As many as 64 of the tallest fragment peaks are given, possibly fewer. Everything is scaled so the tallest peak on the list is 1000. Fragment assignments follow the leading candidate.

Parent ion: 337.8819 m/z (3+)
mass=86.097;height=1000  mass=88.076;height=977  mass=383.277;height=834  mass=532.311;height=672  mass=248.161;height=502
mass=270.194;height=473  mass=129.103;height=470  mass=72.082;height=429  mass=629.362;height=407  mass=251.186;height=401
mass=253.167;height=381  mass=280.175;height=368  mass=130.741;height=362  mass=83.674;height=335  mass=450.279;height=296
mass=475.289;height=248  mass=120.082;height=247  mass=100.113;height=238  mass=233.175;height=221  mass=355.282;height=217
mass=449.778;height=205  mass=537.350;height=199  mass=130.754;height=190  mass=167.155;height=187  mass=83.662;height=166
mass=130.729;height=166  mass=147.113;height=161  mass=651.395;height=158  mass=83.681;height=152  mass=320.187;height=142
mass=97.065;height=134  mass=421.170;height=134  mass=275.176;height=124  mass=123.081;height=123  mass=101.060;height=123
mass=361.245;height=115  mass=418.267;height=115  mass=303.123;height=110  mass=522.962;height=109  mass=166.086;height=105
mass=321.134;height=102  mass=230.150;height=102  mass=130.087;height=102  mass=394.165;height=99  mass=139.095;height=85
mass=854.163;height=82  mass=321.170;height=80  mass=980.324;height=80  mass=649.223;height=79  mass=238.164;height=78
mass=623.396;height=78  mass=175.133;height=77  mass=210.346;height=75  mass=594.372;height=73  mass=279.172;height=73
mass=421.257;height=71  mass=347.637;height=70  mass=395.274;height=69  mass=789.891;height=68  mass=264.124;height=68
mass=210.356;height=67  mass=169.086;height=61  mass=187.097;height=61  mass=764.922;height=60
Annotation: 147.113 y1 +K; 248.161 y2 +T; 361.245 y3 +I; 418.267 y4 +G; 475.289 y5 +G; 532.311 y6 +G; 629.362 y7 +P; 449.778 y9(2+) +RI; 270.194 b2 +IR; 383.277 b3 +I; 537.350 b5 +PG; 594.372 b6 +G; 651.395 b7 +G; 129.103 y1-18; 130.087 y1-17; 230.150 y2-18; 253.167 b2-17; 355.282 a3; 623.396 a7; 86.097 L/I immonium
Assignment: IRIPGGGITK
Assignment confidence: 99%
Modified residues: none
Matched intensity: 47%
Backbone bonds with an ion: 9 of 9
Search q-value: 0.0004
Source protein: Proteasome assembly chaperone 2 (PSMG2, Q969U7)
Protein positions: 179-188
Protein's organism: Homo sapiens
Measured neutral mass: 1010.624 Da

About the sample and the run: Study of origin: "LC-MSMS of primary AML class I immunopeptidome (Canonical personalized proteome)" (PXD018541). Organism: Homo sapiens. Sample preparation did not include digestion with a protease. Run on Q Exactive HF.